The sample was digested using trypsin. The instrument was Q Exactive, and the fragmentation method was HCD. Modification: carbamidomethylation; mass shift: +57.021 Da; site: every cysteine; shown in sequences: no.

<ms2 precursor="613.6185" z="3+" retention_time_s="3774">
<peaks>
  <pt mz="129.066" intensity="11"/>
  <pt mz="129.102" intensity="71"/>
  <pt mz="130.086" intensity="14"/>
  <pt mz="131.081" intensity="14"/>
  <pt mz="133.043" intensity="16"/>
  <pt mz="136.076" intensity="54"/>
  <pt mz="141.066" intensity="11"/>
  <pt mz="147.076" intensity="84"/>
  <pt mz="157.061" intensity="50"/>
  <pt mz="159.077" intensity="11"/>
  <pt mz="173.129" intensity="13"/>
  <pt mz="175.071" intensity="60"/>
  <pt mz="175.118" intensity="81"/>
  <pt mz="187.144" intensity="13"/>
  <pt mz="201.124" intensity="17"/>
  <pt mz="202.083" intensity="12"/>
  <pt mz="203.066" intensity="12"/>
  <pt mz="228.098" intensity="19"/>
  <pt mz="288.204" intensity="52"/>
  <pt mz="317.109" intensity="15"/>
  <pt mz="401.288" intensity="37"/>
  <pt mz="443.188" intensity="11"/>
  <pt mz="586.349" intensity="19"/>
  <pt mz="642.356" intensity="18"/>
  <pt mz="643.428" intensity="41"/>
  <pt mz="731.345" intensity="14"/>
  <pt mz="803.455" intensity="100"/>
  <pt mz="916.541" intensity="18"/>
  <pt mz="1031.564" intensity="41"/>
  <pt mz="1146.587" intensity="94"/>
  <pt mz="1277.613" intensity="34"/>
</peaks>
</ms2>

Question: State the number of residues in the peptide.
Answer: 15 residues in total.

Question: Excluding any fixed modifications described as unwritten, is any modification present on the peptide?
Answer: Yes. Modification list: a diglycine remnant of ubiquitin on K12.

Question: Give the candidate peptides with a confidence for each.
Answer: SSADSNMDDICK(+114.04)LLR (99%)

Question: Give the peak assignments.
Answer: int SA-CO (131.081); immonium C(cam) (133.043); int SA-H2O (141.066); a2 (147.076); b2-H2O (157.061); int SA (159.077); b2 (175.071); y1 (175.118); int SN (202.083); int DS (203.066); b3-H2O (228.098); y2 (288.204); int DSN (317.109); y3 (401.288); y4 (643.428); y11-NH3 2+ (731.345); y5 (803.455); y6 (916.541); y7 (1031.564); y8 (1146.587); y9 (1277.613)